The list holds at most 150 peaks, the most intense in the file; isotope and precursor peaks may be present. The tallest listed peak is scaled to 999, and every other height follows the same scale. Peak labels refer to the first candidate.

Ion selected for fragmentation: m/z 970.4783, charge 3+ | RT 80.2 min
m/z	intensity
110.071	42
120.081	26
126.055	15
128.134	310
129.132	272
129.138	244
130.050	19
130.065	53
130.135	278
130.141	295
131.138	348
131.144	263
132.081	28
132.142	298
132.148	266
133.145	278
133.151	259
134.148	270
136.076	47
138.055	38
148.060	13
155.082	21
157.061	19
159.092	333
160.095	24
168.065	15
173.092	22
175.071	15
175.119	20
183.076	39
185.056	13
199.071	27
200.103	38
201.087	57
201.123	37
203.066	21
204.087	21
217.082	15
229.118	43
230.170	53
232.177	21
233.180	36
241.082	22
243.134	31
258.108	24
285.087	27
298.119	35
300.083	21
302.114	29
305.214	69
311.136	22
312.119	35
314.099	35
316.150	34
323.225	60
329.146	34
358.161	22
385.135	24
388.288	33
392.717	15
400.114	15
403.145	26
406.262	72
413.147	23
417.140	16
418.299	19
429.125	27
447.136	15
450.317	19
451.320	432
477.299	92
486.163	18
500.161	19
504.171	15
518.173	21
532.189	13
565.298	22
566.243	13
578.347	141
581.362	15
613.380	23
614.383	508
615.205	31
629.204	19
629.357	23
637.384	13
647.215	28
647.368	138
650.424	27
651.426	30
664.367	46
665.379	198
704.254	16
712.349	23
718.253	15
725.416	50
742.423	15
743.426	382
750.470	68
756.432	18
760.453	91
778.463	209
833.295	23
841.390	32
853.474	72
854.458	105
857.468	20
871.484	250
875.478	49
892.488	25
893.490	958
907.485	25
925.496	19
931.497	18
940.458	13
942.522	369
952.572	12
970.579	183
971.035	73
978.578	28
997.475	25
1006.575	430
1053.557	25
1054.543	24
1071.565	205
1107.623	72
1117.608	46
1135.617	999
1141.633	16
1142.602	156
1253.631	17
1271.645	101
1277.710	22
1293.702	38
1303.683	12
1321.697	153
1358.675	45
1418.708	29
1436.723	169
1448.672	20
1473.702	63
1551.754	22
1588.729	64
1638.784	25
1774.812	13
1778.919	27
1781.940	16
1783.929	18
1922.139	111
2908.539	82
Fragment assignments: y1 +K[TMTpro] 451.320 | y2 +Y 614.383 | y3 +E 743.426 | y4 +Q 871.484 | y5 +A 942.522 | y6 +E 1071.565 | y7 +A 1142.602 | y8 +E 1271.645 | y9 +S 1358.675 | y10 +N[Deamidated] 1473.702 | y11 +D 1588.729 | y12 +W 1774.812 | b1 +[TMTpro]-T 406.262 | b2 +A 477.299 | b3 +T 578.347 | b4 +S 665.379 | b5 +L 778.463 | b6 +D 893.490 | b7 +L 1006.575 | b8 +E 1135.617 | b9 +W 1321.697 | b10 +D 1436.723 | b11 +N[Deamidated] 1551.754 | b12 +S 1638.784 | y3-18 725.416 | y4-18 853.474 | y4-17 854.458 | y5-17 925.496 | y6-18 1053.557 | y6-17 1054.543 | y8-18 1253.631 | b4-18 647.368 | b5-18 760.453 | b6-18 875.478 | b8-18 1117.608 | b9-18 1303.683 | b10-18 1418.708 | a4 637.384 | a5 750.470 | a7 978.578 | a8 1107.623 | a9 1293.702 | int AT-18 155.082 | int AT 173.092 | int N[Deamidated]S-28 175.071 | int EA-18 183.076 | int N[Deamidated]S-18 185.056 | int SE-18 199.071 | int AQ 200.103 | int EA 201.087 | int SL 201.123 | int N[Deamidated]S 203.066 | int SE 217.082 | int LD 229.118 | int LE 243.134 | int QE 258.108 | int WD 302.114 | int EAQ-18 311.136 | int SLD 316.150 | int EAQ 329.146 | int DLE 358.161 | int N[Deamidated]SEA 403.145 | int WDN[Deamidated] 417.140 | int DN[Deamidated]SE 447.136 | int WDN[Deamidated]S 504.171 | immonium Y 136.076 | immonium W 159.092 | tag ion 305.214 | reporter 128.134 | reporter 129.132 | reporter 129.138 | reporter 130.135 | reporter 130.141 | reporter 131.138 | reporter 131.144 | reporter 132.142 | reporter 132.148 | reporter 133.145 | reporter 133.151 | reporter 134.148 | immonium W isotope 160.095
Proposed peptide: [TMTpro]-TATSLDLEWDN[Deamidated]SEAEAQEYK[TMTpro] (firm)
Modifications: a TMTpro tag on the N-terminus, deamidation on N11 and a TMTpro tag on K20
Formula: C114[13C]14H195N25[15N]4O47
Theoretical neutral mass: 2908.4111 Da
Bond coverage: 19 of 19
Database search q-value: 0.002
Protein match: Tenascin-R (Tnr, Q05546)
Species: Rattus norvegicus
Measured neutral mass: 2908.413 Da
Residues whose order the peaks leave open: none

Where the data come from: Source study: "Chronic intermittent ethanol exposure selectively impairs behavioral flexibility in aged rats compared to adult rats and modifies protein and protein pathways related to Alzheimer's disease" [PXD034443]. Sample species: Rattus norvegicus. Conditions of this sample: material: hippocampus; time: aged (70 weeks old at start); tmt mix: ethanol gavage and water gavage rats; fraction: 11. The protease used was trypsin. Acquired on Q Exactive HF.